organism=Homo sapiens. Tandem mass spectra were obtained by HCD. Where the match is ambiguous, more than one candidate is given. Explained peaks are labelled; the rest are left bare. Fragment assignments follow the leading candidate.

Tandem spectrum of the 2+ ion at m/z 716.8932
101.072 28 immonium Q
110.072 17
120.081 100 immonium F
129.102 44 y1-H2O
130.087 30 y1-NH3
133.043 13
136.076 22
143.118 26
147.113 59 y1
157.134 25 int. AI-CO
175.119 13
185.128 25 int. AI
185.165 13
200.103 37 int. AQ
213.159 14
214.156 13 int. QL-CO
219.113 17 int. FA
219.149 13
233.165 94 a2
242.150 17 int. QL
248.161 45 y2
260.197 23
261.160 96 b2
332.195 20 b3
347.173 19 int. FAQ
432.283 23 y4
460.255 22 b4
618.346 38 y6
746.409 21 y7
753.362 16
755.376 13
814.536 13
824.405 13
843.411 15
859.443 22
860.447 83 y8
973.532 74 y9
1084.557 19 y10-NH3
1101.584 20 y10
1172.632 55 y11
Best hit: LFAQLNQGEAITK, probability 0.99
Mods: none; Chemical formula: C64H105N17O20; Mass error: -0.2 ppm; Bond coverage: 9 of 12; From protein: Adenylyl cyclase-associated protein 2 (CAP2, P40123); Neutral mass: 1431.772 Da; Order not shown by the fragments: L1-F2, G8-E9, A10-I11